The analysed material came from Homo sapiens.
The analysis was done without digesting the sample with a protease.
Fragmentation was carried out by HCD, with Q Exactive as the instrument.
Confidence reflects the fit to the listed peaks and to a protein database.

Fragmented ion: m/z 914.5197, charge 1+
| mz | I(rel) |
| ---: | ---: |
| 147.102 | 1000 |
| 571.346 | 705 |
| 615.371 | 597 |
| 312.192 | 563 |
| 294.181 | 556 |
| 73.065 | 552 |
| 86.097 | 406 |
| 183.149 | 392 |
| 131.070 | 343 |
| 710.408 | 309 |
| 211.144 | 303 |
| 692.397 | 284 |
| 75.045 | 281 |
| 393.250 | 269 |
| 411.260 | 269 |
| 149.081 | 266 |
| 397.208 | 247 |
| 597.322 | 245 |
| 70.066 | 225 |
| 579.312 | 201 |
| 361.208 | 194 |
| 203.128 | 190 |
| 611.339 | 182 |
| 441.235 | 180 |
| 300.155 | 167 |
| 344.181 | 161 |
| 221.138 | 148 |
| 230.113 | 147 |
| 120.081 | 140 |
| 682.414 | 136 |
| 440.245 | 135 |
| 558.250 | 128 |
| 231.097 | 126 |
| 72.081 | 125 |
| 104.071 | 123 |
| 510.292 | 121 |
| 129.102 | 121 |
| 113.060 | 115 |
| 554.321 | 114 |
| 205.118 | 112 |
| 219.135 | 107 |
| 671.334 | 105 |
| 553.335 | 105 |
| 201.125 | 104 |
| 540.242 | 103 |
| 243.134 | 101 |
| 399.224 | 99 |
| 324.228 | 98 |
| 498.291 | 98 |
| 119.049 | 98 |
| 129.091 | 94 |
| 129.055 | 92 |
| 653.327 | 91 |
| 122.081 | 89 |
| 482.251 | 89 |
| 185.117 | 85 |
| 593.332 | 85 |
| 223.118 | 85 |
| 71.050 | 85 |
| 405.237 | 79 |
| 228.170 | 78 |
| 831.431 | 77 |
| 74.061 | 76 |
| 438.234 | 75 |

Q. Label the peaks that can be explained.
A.
205.118  y2 +SV
405.237  y4 +TV
615.371  y6 +PI
300.155  b3 +GEL
397.208  b4 +P
510.292  b5 +I
611.339  b6 +T
710.408  b7 +V
593.332  b6-H2O
692.397  b7-H2O
682.414  a7
294.181  int(PIT-H2O)
312.192  int(PIT)
324.228  int(LPI)
411.260  int(PITV)
498.291  int(PITVS)
70.066  imm. P
72.081  imm. V
74.061  imm. T
86.097  imm. L/I

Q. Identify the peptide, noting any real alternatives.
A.
* GELPITVSV: 98%

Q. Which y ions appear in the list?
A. y2, y4 and y6.

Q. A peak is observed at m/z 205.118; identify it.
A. Peak at m/z 205.118, assigned y2: the last 2 residues (SV), charge 1+.